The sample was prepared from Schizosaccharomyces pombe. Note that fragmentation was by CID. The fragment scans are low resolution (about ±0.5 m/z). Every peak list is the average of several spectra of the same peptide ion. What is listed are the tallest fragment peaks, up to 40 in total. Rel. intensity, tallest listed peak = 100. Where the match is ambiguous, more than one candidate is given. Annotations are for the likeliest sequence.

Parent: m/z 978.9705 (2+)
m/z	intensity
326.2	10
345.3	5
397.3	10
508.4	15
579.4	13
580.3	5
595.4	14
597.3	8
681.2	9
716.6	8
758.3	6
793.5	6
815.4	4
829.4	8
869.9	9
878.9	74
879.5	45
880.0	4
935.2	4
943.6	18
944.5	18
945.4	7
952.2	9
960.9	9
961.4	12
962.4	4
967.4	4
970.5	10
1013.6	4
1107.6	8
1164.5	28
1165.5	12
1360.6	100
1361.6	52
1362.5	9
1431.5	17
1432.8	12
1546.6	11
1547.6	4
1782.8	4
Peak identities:
y3+ +GLR: 345.3
y4+ +Y: 508.4
y5+ +S: 595.4
y6+ +Y: 758.3
y7+ +A: 829.4
y8+ +D: 944.5
y9+ +Y: 1107.6
y10+ +G: 1164.5
y12+ +PV: 1360.6
y12++: 681.2
y13++ +A: 716.6
y14+ +D: 1546.6
y16++ +PL: 878.9
b6+: 597.3
b8+ +PV: 793.5
b10+ +GY: 1013.6
b17+: 1782.8
y16-H2O++: 869.9
b6-H2O+: 579.4
y13+ or b14-H2O+: 1431.5
b6-H2O+ M+1: 580.3
y8+ M+1: 945.4
y10+ M+1: 1165.5
y12+ M+1: 1361.6
y14+ M+1: 1547.6
Suggested sequence: EAPLDAPVGYDAYSYGLR
Confidence: very strong, 99%
Alternative assignments: none in contention
Modified residues: none; Calculated mass: 1955.9265 Da; Share of listed intensity explained: 73%; From protein: Set1 complex component ash2 (ash2, O60070); Location: 415-432; Protein's organism: Schizosaccharomyces pombe; Residues whose order the peaks leave open: E1-A2, P3-L4, P7-V8, G16-L17